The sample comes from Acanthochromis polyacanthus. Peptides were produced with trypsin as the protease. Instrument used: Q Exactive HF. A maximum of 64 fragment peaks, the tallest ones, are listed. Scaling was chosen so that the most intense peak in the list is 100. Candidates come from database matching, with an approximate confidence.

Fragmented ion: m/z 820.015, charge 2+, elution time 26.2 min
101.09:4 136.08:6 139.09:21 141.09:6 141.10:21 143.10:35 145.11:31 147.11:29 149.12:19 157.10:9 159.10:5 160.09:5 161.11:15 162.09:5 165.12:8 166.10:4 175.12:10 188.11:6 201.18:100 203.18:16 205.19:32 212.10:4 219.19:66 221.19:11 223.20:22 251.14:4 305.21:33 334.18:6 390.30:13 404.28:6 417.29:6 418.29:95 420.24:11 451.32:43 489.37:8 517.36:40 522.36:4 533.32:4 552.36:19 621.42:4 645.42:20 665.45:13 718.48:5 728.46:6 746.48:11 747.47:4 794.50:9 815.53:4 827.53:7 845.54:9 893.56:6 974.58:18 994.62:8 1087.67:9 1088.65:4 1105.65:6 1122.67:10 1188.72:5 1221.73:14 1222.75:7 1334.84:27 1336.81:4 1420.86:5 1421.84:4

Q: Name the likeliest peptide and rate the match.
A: (+304.21)-LVQTVELTK(+304.21), almost certain

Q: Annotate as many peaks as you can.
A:
- whole tag, 305.21
- a1, 390.30
- b1, 418.29
- y1, 451.32
- a2, 489.37
- b2, 517.36
- y2, 552.36
- b3, 645.42
- y3, 665.45
- b4-H2O, 728.46
- b4, 746.48
- y4, 794.50
- b5-H2O, 827.53
- b5, 845.54
- y5, 893.56
- b6, 974.58
- y6, 994.62
- b7, 1087.67
- y7-NH3, 1105.65
- y7, 1122.67
- b8, 1188.72
- y8, 1221.73

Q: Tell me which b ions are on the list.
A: b1, b2, b3, b4, b5, b6, b7 and b8.

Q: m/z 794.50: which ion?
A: The m/z 794.50 peak is y4, meaning the last 4 residues (ELTK), charge 1+.

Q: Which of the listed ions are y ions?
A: y1, y2, y3, y4, y5, y6, y7 and y8.